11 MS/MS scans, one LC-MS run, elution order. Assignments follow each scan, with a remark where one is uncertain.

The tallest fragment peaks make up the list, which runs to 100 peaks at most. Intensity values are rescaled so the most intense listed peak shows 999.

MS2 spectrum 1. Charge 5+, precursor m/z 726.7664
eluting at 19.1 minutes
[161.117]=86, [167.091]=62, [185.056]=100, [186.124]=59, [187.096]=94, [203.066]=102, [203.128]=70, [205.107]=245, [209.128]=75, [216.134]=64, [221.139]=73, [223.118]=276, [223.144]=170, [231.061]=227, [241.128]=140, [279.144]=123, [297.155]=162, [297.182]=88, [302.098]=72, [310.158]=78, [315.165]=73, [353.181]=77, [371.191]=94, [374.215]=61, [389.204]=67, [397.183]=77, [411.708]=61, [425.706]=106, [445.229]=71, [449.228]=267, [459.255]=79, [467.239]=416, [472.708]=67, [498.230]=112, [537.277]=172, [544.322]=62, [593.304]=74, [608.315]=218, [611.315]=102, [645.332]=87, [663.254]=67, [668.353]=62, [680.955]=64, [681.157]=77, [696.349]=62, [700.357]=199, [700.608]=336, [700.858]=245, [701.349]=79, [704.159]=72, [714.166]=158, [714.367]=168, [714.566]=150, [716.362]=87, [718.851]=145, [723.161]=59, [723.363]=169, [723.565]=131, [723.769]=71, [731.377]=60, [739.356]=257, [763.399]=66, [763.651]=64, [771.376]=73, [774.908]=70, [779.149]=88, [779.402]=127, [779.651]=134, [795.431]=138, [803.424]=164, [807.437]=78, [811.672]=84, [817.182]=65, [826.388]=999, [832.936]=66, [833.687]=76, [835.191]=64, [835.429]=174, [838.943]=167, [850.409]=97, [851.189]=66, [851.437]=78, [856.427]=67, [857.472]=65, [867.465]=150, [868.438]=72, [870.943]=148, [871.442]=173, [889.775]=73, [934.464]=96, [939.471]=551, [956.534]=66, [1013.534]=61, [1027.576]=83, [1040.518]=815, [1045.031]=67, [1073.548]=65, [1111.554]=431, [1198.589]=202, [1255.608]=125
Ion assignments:
mz,ion
203.066,a2
216.134,y2-H2O
231.061,b2
302.098,b3
371.191,y4-NH3
425.706,b8^2
544.322,y5
723.161,prec-H2O^5
723.363,prec-NH3^5
723.565,prec-NH3^5 M+1
723.769,prec-NH3^5 M+2
771.376,b14^2
803.424,y15-CH4SO^2
835.429,y15^2
838.943,y16-CH4SO^2
850.409,b8
870.943,y16^2
871.442,y16^2 M+1
889.775,y23^3
1045.031,y18^2
1073.548,y19^2
Peptide call: DDASKPVHLTC(cam)FIGYK(cam)AGM(ox)THIVREADRPGSK, probability 0.35

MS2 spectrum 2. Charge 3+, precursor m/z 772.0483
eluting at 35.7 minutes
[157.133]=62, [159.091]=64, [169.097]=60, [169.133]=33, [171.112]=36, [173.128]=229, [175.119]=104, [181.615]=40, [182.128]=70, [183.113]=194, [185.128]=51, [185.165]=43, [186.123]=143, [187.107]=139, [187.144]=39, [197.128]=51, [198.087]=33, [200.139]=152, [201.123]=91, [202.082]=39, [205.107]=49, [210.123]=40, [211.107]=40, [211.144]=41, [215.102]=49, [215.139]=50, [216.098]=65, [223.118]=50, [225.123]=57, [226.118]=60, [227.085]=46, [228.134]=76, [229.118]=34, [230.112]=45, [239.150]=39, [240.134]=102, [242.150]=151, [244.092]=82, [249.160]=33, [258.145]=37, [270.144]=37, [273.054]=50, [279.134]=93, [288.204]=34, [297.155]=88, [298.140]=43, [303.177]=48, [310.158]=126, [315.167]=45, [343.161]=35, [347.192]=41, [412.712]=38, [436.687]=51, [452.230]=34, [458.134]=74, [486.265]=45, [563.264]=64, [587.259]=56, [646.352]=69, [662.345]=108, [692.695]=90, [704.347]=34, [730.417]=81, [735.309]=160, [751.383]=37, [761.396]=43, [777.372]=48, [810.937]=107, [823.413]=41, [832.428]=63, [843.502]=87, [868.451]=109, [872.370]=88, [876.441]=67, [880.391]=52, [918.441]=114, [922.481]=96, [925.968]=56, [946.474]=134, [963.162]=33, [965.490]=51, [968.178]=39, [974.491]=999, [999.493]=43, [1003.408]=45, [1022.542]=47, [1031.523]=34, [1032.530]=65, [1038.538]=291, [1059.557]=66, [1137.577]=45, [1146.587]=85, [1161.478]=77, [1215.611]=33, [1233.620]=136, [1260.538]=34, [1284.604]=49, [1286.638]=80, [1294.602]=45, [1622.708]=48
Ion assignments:
mz,ion
226.118,b2-NH3
258.145,y2-H2O
347.192,y3
704.347,y6
823.413,b5
918.441,y8
922.481,b6
1031.523,y9
Peptide call: KNEPK(bio)VVDM(ox)IDVEDIAEK, probability 0.30; else K(bio)NEPKVVDM(ox)IDVEDIAEK, probability 0.10

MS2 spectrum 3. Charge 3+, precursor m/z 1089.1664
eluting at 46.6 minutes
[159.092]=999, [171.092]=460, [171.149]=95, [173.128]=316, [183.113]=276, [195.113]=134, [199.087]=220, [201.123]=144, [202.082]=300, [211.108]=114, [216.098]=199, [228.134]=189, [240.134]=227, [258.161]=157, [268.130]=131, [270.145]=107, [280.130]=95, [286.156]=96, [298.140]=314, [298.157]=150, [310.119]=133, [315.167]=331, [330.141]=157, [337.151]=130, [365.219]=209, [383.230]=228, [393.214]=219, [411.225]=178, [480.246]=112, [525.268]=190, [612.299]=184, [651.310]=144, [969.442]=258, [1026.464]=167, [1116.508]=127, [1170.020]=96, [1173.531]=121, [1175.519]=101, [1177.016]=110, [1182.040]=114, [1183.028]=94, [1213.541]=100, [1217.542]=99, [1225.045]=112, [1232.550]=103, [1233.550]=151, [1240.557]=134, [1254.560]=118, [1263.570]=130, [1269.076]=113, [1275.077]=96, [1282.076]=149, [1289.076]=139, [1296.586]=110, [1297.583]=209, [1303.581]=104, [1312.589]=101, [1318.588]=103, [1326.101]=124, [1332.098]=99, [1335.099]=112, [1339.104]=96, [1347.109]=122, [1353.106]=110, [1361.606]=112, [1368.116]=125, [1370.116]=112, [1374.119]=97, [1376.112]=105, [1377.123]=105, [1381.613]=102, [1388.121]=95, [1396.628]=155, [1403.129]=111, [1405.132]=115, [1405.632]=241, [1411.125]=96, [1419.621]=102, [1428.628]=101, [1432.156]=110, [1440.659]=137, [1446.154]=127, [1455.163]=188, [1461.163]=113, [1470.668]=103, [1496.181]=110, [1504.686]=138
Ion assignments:
mz,ion
216.098,b2
969.442,y11
1026.464,y12
1254.560,b25^2
1289.076,b26-H2O^2
1318.588,y27^2
1347.109,y28^2
1432.156,b29-NH3^2
1440.659,b29^2
Peptide call: (cam)-SAPYPGFNGHGPANGGQRRM(ox)NGGGPSMGPGGPR, probability 0.30

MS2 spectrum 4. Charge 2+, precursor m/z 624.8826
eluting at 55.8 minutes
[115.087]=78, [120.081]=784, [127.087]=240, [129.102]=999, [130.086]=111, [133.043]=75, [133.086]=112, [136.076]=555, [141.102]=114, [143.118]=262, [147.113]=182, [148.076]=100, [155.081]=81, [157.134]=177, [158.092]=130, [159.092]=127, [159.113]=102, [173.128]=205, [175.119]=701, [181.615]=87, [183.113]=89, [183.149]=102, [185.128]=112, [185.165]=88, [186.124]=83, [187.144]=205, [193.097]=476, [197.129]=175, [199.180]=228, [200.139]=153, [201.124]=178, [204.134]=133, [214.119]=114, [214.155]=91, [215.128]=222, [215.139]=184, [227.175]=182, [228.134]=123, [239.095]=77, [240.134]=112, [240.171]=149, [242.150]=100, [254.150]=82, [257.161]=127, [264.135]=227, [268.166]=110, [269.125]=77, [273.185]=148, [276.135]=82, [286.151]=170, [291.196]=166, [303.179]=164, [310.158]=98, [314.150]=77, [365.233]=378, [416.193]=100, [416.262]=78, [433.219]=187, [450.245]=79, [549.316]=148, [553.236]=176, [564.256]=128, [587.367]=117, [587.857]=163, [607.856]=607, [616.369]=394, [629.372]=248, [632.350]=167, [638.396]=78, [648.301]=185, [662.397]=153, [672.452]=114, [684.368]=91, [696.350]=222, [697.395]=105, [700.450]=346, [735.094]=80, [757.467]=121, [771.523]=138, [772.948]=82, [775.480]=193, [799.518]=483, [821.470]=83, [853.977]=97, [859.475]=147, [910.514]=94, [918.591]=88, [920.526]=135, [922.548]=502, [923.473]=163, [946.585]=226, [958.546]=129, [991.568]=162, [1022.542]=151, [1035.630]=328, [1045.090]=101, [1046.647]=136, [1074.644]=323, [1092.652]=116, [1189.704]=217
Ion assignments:
mz,ion
120.081,imm(F)
158.092,y1-NH3
175.119,y1
286.151,y2-NH3
303.179,y2
433.219,y3-NH3
450.245,y3
549.316,y4
587.367,b4
616.369,prec-NH3^2
662.397,y5
672.452,a5
700.450,b5
771.523,a6
775.480,y6
799.518,b6
918.591,a7
922.548,y7
946.585,b7
1035.630,y8
1046.647,a8
1074.644,b8
Peptide call: (cam)-RLFLIVFQR, probability 0.70

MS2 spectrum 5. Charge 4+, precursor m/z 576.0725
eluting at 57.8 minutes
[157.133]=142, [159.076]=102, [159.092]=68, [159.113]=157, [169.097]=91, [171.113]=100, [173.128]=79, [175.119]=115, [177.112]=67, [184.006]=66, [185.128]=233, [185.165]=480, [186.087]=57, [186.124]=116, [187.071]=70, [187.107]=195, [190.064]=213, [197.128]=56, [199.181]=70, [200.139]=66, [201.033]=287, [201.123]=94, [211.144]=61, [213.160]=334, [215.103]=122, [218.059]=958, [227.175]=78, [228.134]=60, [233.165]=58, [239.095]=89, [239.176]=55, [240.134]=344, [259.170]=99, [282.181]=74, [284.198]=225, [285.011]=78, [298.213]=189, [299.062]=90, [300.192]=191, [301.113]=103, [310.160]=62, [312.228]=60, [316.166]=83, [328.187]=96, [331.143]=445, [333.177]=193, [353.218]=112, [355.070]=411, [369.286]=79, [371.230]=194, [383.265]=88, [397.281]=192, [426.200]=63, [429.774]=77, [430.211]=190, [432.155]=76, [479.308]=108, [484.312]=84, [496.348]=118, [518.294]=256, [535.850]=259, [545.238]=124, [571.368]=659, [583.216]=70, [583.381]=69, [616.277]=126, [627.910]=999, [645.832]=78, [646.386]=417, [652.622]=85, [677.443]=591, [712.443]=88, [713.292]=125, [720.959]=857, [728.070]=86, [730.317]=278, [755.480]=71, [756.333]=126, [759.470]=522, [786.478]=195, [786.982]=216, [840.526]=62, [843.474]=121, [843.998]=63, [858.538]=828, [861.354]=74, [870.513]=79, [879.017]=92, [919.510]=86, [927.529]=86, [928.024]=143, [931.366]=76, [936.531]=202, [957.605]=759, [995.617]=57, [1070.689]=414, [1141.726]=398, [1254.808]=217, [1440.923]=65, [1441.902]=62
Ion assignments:
mz,ion
157.133,internal LA-CO
159.076,internal DA-CO
159.113,internal SV-CO
169.097,internal SV-H2O
185.128,internal LA
185.165,internal IV-CO
186.087,internal AN
187.071,internal DA
187.107,internal SV
190.064,a2
213.160,internal IV
215.103,internal VD
218.059,b2
282.181,internal SVL-H2O
284.198,internal VLA
298.213,internal LAL
300.192,internal SVL
301.113,internal DAN
312.228,internal LVV
328.187,internal IVD
331.143,b3
333.177,y3
371.230,y6-H2O^2
383.265,internal ALVV
397.281,internal VLAL
429.774,y7^2
430.211,b4
432.155,internal DANM
479.308,y8^2
518.294,y4
535.850,y9^2
545.238,b5
571.368,y10^2
616.277,b6
627.910,y11^2
646.386,y5
677.443,y12^2
712.443,y13-NH3^2
713.292,b7-NH3
720.959,y13^2
730.317,b7
759.470,y6
786.478,y14^2
786.982,y14^2 M+1
840.526,y7-H2O
858.538,y7
861.354,b8
870.513,y16-NH3^2
879.017,y16^2
927.529,y17-H2O^2
928.024,y17-NH3^2
931.366,b9-NH3
936.531,y17^2
957.605,y8
1070.689,y9
1141.726,y10
1254.808,y11
1440.923,y13
Peptide call: GC(cam)IVDANMSVLALVVLKK(cam)GEK, probability 0.45; else GC(cam)IVDANMSVLALVVLKKGEK(cam), probability 0.25

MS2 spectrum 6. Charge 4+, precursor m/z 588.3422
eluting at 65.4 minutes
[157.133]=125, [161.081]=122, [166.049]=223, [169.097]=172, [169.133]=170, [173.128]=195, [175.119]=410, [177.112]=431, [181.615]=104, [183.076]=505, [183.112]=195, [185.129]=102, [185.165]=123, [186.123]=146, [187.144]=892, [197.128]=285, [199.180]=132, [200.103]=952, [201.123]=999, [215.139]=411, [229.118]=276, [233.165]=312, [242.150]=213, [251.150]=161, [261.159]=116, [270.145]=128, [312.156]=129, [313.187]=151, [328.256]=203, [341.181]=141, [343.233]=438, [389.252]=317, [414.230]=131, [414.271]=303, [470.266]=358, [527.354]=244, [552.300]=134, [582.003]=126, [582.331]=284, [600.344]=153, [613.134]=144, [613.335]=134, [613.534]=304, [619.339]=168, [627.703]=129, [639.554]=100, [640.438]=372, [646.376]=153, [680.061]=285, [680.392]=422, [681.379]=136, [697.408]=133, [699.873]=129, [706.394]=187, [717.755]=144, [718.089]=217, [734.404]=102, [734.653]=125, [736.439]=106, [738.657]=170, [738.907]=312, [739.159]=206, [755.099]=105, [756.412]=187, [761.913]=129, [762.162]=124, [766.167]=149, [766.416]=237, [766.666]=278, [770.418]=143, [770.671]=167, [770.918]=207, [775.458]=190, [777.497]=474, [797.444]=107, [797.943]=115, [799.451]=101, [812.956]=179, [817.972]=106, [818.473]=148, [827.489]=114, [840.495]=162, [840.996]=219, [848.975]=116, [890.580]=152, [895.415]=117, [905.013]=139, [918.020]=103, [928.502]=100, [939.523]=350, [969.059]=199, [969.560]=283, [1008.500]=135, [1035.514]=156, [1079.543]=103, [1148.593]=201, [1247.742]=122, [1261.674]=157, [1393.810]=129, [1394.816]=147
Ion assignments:
mz,ion
183.076,b2-NH3
200.103,b2
242.150,internal GAL
313.187,b3
343.233,y3
389.252,y7^2
414.230,b4
414.271,y4
470.266,b9-H2O^2
527.354,y5
640.438,y6
680.061,y19^3
680.392,y19^3 M+1
697.408,y13^2
717.755,y20^3
718.089,y20^3 M+1
777.497,y7
840.495,y15^2
840.996,y15^2 M+1
890.580,y8
939.523,b9-H2O
1393.810,y13
1394.816,y13 M+1
Peptide call: AQLTGSITK(cam)FDGALIHLIAPVK, probability 0.70

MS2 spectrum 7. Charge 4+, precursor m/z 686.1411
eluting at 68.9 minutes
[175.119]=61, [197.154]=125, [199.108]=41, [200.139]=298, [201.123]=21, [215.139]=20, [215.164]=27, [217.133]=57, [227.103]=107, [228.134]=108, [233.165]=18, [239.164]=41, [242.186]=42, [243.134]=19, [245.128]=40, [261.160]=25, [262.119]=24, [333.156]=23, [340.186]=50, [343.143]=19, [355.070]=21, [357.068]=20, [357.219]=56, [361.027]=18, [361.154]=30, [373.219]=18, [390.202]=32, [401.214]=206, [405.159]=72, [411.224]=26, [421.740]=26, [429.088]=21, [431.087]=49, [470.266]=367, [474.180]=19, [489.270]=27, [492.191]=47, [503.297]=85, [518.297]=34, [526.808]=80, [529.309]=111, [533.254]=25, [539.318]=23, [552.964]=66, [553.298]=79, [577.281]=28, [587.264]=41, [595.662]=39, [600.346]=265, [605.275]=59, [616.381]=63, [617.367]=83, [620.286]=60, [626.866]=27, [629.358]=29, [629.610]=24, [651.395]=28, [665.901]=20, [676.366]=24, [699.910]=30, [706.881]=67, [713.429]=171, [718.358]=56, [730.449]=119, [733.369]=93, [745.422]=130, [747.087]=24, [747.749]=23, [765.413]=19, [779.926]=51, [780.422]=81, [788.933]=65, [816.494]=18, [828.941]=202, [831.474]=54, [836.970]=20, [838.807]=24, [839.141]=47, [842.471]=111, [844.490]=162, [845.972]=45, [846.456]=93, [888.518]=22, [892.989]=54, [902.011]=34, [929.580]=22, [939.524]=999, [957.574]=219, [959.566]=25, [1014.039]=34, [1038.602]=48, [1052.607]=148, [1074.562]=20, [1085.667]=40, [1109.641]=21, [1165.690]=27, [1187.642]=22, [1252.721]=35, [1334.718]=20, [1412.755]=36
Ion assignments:
mz,ion
175.119,y1
199.108,internal PE-CO
200.139,a2
201.123,internal SI
215.139,internal LE-CO
217.133,internal PF-CO
227.103,internal PE
228.134,b2
233.165,internal FL-CO
242.186,internal IK
243.134,internal LE
245.128,internal PF
261.160,internal FL
340.186,internal LPE
343.143,internal C(cam)SI-H2O
357.219,y6^2
361.154,internal C(cam)SI
373.219,b6^2
390.202,internal FLE
401.214,y3
405.159,internal PFC(cam)
411.224,internal PEIA
421.740,y7^2
470.266,y8^2
489.270,internal FLEV
492.191,internal PFC(cam)S
503.297,b4
518.297,y9-NH3^2
526.808,y9^2
529.309,y4
533.254,internal KPFC(cam)
539.318,internal PEIAK
552.964,y14^3
553.298,y14^3 M+1
595.662,y15^3
600.346,y5
605.275,internal PFC(cam)SI
616.381,b5
626.866,y11^2
629.358,y21^4
629.610,y21^4 M+1
706.881,y12^2
713.429,y6
718.358,internal PFC(cam)SIL
745.422,b6
747.087,y19^3
779.926,b13-H2O^2
780.422,y13^2
788.933,b13^2
816.494,a7
828.941,y14^2
838.807,y21^3
839.141,y21^3 M+1
842.471,y7
844.490,b7
892.989,y15^2
902.011,b15^2
929.580,a8
939.524,y8
957.574,b8
1052.607,y9
1085.667,b9
1165.690,y10
1252.721,y11
1412.755,y12
Peptide call: (cam)-GIKFLEVIKPFC(cam)SILPEIAKPER, probability 0.70

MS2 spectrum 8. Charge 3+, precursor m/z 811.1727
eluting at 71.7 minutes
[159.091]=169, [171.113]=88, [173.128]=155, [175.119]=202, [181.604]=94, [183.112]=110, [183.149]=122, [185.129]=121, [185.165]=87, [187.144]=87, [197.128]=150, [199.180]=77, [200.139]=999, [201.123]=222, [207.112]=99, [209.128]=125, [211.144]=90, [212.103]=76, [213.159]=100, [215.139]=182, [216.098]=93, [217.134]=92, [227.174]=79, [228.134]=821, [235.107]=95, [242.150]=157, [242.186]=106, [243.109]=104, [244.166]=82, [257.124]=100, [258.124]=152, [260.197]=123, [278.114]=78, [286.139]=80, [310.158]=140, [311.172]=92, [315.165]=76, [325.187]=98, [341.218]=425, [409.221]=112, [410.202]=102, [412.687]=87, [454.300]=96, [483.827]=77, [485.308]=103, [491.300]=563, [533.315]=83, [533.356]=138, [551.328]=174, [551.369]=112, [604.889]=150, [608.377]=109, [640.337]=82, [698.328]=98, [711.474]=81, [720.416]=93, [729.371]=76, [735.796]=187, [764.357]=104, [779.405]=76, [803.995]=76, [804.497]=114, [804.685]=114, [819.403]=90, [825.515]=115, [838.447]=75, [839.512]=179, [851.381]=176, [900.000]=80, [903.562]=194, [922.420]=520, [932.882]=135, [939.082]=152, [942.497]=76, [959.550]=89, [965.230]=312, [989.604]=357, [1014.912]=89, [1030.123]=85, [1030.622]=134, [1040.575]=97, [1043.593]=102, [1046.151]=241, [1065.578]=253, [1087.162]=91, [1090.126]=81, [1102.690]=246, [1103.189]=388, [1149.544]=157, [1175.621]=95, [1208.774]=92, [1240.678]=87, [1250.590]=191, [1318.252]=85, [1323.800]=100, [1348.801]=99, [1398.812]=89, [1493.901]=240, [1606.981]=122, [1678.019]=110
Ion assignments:
mz,ion
187.144,y3^2
200.139,a2
228.134,b2
242.150,internal AIG
242.186,y2-H2O
244.166,y4^2
260.197,y2
286.139,internal GLD
325.187,internal PIN
341.218,b3
454.300,b4
483.827,y8^2
604.889,y10^2
608.377,b6-H2O
803.995,y14^2
804.497,y14^2 M+1
825.515,b8
839.512,y15^2
903.562,y16^2
939.082,y17^2
989.604,y18^2
1030.123,b19^2
1030.622,b19^2 M+1
1046.151,y19^2
1102.690,y20^2
1103.189,y20^2 M+1
1208.774,y10
1323.800,y11
1493.901,y13
1606.981,y14
1678.019,y15
Peptide call: (cam)-AVLLTAKAIGLDLELRPINLLK, probability 0.70

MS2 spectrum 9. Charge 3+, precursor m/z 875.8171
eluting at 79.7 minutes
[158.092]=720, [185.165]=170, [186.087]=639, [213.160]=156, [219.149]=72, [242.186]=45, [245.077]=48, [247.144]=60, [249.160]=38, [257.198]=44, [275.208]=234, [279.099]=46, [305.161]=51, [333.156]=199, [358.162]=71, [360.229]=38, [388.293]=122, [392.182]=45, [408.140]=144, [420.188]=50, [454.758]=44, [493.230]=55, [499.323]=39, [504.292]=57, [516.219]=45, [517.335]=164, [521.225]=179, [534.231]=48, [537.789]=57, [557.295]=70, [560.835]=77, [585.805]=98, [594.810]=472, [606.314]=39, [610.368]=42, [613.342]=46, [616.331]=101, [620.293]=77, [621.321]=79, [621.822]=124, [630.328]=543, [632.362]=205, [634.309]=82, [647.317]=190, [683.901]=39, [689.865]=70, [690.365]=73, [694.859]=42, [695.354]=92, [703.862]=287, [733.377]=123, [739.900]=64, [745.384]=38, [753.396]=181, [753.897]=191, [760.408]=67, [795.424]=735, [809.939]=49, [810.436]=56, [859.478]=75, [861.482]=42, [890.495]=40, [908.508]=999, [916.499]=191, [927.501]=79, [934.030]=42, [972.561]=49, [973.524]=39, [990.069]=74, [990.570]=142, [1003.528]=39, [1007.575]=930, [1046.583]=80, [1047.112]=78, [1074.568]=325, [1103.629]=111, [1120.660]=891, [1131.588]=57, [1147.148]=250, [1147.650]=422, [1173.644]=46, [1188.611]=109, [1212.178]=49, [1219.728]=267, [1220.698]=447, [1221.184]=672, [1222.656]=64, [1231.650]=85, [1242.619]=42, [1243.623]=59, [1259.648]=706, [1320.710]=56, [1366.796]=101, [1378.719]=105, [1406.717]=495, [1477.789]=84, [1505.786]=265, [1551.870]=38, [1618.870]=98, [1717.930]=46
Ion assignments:
mz,ion
158.092,a2
185.165,internal VL-CO
186.087,b2
213.160,internal VL
219.149,internal FV-CO
242.186,internal IK
245.077,internal DE
247.144,internal FV
257.198,y2-H2O
275.208,y2
279.099,internal YD
305.161,a3
333.156,b3
358.162,internal DEI
360.229,internal FVL
388.293,y3
392.182,internal LYD
408.140,internal YDE
420.188,b4
454.758,y7^2
499.323,y4-H2O
504.292,y8^2
516.219,b5-H2O
517.335,y4
521.225,internal LYDE
534.231,b5
537.789,b10^2
557.295,b11-H2O^2
560.835,y9^2
585.805,b12-H2O^2
594.810,b12^2
610.368,y10^2
621.321,b13-H2O^2
630.328,b13^2
632.362,y5
647.317,b6
683.901,y11^2
694.859,b14-H2O^2
695.354,b14-NH3^2
703.862,b14^2
753.396,b15^2
753.897,b15^2 M+1
795.424,y6
809.939,b16^2
810.436,b16^2 M+1
859.478,b17^2
890.495,y7-H2O
908.508,y7
916.499,b8
973.524,b9
990.069,y18^2
990.570,y18^2 M+1
1007.575,y8
1074.568,b10
1103.629,y20^2
1120.660,y9
1131.588,b11
1147.148,y21^2
1147.650,y21^2 M+1
1188.611,b12
1212.178,y22-NH3^2
1219.728,y10
1231.650,b23-NH3^2
1242.619,b13-NH3
1243.623,b13-NH3 M+1
1259.648,b13
1366.796,y11
1378.719,a14
1406.717,b14
1477.789,a15
1505.786,b15
1551.870,y14
1618.870,b16
1717.930,b17
Peptide call: (cam)-GAFSNILRGTGGAFVLVLYDEIKK, probability 0.65

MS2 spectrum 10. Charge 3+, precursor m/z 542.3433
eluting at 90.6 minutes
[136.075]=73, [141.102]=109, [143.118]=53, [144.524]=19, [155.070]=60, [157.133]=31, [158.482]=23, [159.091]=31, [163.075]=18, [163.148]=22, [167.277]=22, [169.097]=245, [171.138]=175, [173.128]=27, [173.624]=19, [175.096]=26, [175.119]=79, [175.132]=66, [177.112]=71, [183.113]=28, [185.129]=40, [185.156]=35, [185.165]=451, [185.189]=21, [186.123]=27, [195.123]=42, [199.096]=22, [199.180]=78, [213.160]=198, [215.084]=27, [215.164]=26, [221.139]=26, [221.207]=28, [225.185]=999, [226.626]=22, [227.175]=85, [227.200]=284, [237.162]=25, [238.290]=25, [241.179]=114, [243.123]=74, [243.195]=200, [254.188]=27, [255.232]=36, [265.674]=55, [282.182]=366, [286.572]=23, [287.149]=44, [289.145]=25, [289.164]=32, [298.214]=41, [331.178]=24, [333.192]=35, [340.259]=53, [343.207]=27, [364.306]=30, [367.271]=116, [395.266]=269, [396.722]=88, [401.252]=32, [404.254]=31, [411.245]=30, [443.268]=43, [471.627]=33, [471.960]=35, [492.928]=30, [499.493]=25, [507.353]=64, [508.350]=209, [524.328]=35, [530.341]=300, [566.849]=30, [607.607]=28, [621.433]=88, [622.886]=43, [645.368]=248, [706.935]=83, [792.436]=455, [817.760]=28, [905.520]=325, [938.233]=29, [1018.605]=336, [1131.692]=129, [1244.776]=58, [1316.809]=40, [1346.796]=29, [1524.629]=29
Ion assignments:
mz,ion
175.119,y1
185.165,a2
213.160,b2
237.162,y3^2
265.674,y4^2
282.182,internal PAL
298.214,internal ALI
340.259,internal LIL
343.207,y2-NH3
395.266,internal PALI
396.722,y6^2
471.627,y12^3
471.960,y12^3 M+1
508.350,internal PALIL
530.341,y4
621.433,internal PALILL
622.886,y10^2
645.368,y5
706.935,y12^2
792.436,y6
905.520,y7
1018.605,y8
1131.692,y9
1244.776,y10
Peptide call: IVPALILLFDGLK(cam)R, probability 0.75

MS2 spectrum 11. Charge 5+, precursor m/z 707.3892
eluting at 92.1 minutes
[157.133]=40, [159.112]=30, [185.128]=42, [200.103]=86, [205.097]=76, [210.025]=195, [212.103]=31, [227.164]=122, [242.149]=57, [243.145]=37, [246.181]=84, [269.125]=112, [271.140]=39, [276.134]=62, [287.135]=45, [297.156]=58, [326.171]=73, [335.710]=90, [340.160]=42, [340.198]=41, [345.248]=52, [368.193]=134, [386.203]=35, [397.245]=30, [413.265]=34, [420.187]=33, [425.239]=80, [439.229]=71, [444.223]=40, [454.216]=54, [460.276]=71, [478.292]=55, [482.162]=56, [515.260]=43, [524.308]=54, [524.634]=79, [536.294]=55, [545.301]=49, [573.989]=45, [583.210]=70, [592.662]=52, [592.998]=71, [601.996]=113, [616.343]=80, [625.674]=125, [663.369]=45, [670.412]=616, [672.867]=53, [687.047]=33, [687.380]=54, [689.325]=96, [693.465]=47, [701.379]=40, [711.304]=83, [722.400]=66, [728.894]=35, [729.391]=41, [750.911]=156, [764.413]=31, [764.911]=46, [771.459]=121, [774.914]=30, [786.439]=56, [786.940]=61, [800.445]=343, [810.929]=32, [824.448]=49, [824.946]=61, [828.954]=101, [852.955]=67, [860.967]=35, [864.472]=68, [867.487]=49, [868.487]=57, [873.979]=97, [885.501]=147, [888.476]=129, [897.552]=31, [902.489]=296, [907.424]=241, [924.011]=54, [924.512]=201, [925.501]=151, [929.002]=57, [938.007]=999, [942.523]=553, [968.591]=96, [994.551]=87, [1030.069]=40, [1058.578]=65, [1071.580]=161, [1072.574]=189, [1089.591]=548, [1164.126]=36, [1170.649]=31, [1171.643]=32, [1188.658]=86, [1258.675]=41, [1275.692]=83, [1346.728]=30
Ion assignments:
mz,ion
157.133,internal AI-CO
185.128,internal AI
200.103,internal AGA
205.097,internal FG
242.149,internal GAI
246.181,y2
271.140,internal AGAA
276.134,internal FGA
287.135,internal GAAS
326.171,internal PLD
335.710,y6^2
345.248,y3
420.187,internal FGNT
425.239,internal PLDV
454.216,b8^2
460.276,y4
482.162,b4
524.308,internal PLDVV
536.294,y10-H2O^2
545.301,y10^2
583.210,b5
601.996,b17^3
625.674,b18^3
663.369,b19^3
670.412,y6
672.867,b12^2
687.047,b20^3
687.380,b20^3 M+1
711.304,b6
722.400,b13^2
728.894,y15-H2O^2
729.391,y15-H2O^2 M+1
750.911,b14^2
764.413,y16-H2O^2
764.911,y16-H2O^2 M+1
771.459,y7
800.445,b15^2
864.472,b26^3
867.487,y8-H2O
873.979,b16^2
885.501,y8
902.489,b17^2
907.424,b8
924.512,y9-H2O
925.501,y9-NH3
929.002,b18-H2O^2
938.007,b18^2
942.523,y9
994.551,b19^2
1030.069,b20^2
1058.578,b21^2
1071.580,y10-H2O
1072.574,y10-NH3
1089.591,y10
1164.126,b24-H2O^2
1170.649,y11-H2O
1171.643,y11-NH3
1188.658,y11
1258.675,y12-NH3
1275.692,y12
1346.728,y13
Peptide call: (cam)-GDDHTKPVPKLVVGVFGAIAGAASVFGNTPLDVVK, probability 0.35; else GDDH(cam)TKPVPKLVVGVFGAIAGAASVFGNTPLDVVK, probability 0.30

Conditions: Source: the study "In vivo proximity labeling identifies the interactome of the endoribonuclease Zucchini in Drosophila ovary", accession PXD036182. The sample analysed here came from Drosophila melanogaster. Ovaries lysed in SDS, acetone precipitated, urea denatured, reduced, alkylated, trypsin digested; biotinylated peptides enriched on streptavidin beads and eluted with acetonitrile/TFA; label-free LC-MS/MS on Orbitrap Eclipse. Recorded for this sample: material: ovary; genotype: transgenic Zucchini-TurboID; treatment: bait: Zucchini-TurboID; extract: streptavidin-enriched biotinylated peptides. Cleaved with trypsin. How were the spectra acquired? On Orbitrap Eclipse, using HCD.